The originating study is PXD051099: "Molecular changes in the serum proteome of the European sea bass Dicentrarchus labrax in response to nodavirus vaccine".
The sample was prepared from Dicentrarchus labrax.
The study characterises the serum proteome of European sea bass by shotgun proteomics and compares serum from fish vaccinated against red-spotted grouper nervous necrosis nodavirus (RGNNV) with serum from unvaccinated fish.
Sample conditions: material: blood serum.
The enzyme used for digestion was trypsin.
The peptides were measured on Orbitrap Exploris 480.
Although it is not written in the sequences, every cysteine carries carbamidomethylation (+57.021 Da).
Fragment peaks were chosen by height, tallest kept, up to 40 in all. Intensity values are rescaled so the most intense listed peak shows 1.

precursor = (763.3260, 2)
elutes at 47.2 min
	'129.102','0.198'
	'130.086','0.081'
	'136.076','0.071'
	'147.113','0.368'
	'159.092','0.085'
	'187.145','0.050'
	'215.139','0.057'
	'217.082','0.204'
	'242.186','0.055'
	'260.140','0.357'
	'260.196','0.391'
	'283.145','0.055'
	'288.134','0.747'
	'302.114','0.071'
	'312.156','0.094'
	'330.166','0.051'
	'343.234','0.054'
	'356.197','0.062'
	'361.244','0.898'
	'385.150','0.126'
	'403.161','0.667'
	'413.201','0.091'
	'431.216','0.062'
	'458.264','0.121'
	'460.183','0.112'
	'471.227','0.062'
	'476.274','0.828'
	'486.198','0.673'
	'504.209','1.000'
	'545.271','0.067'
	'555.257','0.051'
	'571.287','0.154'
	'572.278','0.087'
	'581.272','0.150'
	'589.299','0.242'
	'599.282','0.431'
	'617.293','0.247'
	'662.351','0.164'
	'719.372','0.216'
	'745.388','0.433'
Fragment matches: 129.102: y1-H2O, 130.086: y1-NH3, 136.076: Imm-Y, 147.113: y1, 283.145: a2, 471.227: y8^2
Match: YFCNEGYQMVSK
Confidence in the match: weak
Could also be: n/a
Neutral mass: 1524.637 Da